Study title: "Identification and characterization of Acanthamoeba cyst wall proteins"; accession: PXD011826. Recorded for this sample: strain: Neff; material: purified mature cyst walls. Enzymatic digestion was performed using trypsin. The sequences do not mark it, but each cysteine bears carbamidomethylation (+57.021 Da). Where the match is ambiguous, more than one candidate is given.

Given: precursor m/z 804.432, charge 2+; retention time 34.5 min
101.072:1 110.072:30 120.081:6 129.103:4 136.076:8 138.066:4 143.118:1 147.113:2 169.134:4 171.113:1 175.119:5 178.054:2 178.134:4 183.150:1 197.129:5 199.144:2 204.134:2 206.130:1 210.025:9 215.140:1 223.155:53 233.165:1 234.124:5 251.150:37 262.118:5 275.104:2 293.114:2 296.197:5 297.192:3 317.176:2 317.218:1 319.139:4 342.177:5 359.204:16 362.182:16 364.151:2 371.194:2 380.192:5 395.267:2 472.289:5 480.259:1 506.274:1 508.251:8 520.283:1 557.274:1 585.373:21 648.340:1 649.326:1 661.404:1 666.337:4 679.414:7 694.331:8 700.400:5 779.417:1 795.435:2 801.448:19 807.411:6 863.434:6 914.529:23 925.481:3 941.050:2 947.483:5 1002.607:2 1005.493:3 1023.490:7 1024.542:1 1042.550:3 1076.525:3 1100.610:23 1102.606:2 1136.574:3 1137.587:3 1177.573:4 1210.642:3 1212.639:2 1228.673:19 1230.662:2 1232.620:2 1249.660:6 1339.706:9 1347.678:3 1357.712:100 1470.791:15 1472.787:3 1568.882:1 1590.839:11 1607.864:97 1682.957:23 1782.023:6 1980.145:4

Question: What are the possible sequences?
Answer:
* HIEQWITDLLPSR | 99%

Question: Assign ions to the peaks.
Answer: {"y1": 175.119, "y3": 359.204, "y4": 472.289, "y5": 585.373, "y6": 700.400, "y7": 801.448, "y8": 914.529, "y9": 1100.610, "y10": 1228.673, "y11": 1357.712, "y12": 1470.791, "b2": 251.150, "b3": 380.192, "b4": 508.251, "b5": 694.331, "b6": 807.411, "b8": 1023.490, "b9": 1136.574, "b10": 1249.660, "y3-17": 342.177, "y11-18": 1339.706, "b3-18": 362.182, "a2": 223.155, "a4": 480.259, "a5": 666.337, "a6": 779.417, "parent": 1607.864, "internal IT-18": 197.129, "internal IT": 215.140, "internal IEQ": 371.194, "internal IEQW": 557.274, "imm(Q)": 101.072, "imm(H)": 110.072, "b9 isotope": 1137.587}

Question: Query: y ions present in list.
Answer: y1, y3, y4, y5, y6, y7, y8, y9, y10, y11 and y12.

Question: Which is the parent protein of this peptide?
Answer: Ribosomal protein S8, putative (ACA1_065720, L8GYZ0), residues 85 to 97.